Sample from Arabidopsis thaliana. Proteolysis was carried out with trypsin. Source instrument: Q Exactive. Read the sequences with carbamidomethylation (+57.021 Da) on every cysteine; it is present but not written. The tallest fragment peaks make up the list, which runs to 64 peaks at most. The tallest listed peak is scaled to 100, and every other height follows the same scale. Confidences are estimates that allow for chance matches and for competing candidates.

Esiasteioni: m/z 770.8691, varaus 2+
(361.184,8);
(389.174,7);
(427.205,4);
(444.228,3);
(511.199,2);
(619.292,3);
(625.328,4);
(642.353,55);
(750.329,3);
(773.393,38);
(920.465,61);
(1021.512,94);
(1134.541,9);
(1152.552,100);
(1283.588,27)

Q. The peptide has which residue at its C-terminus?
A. Arginine (R).

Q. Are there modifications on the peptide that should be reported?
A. No, nothing to report.

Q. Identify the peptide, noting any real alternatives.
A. GSLMMTFMPAIGER, 0.99

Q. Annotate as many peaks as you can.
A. 361.184 y3, 625.328 y6-NH3, 642.353 y6, 750.329 b7-H2O, 773.393 y7, 920.465 y8, 1021.512 y9, 1134.541 y10-H2O, 1152.552 y10, 1283.588 y11